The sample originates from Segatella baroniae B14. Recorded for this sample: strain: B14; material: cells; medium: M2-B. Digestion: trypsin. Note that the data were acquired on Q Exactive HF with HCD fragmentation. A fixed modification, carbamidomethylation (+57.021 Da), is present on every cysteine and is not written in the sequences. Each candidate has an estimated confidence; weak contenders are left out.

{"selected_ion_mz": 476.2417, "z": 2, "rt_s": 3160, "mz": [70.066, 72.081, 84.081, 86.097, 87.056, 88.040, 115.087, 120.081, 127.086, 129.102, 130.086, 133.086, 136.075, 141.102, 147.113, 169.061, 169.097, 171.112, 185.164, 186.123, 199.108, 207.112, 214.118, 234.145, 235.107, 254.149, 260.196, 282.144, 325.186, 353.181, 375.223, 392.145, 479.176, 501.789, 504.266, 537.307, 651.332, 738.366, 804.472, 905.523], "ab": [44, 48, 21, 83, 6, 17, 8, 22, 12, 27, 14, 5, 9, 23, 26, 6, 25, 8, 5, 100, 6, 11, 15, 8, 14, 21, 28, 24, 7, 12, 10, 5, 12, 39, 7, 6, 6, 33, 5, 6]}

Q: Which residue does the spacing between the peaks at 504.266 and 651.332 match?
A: It works out to 147.066, which fits phenylalanine (F) (residue mass 147.068).

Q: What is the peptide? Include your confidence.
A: {"NVSFEDLK": "99%"}

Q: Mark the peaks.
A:
72.081	immonium V
84.081	immonium K-NH3
86.097	immonium L/I
87.056	a1
88.040	immonium D
120.081	immonium F
129.102	y1-H2O
130.086	y1-NH3
147.113	y1
186.123	a2
207.112	internal-SF-CO
214.118	b2
235.107	internal-SF
260.196	y2
375.223	y3
392.145	internal-FED
479.176	internal-SFED
504.266	y4
651.332	y5
738.366	y6

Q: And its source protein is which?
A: Phenylalanine--tRNA ligase alpha subunit (pheS, D8DZF9), residues 222 to 229.

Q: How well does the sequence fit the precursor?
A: The calculated m/z is 476.2427, so the error is -2.2 ppm.